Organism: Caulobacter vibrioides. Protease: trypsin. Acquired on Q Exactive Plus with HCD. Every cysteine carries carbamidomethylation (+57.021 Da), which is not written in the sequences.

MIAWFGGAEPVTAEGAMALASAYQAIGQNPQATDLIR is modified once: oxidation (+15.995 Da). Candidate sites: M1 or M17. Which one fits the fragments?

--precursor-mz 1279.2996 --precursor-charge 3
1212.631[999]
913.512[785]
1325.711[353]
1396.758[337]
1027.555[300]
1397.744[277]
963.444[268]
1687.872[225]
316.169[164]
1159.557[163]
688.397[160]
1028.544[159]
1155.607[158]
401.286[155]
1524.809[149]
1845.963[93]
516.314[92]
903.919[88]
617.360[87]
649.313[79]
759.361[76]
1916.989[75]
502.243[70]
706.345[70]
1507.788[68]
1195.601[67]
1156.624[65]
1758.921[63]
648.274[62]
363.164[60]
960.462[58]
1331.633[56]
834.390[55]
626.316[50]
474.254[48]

Compatible with b3 at 316.169, b9 at 963.444 and b11 at 1159.557: M17. Not compatible: M1. site: M17 | peptide: MIAWFGGAEPVTAEGAM[Oxidation]ALASAYQAIGQNPQATDLIR.

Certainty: 99%
Assigned peaks:
316.17: b3
363.16: int AYQ
401.29: y3
474.25: a4
502.24: b4
516.31: y4
617.36: y5
626.32: int PQATDL
649.31: b5
688.40: y6
706.35: b6
834.39: b8
913.51: y8
963.44: b9
1027.56: y9
1155.61: y10
1159.56: b11
1195.60: y11-NH3
1212.63: y11
1325.71: y12
1331.63: b13
1396.76: y13
1507.79: y14-NH3
1524.81: y14
1687.87: y15
1758.92: y16
1845.96: y17
1916.99: y18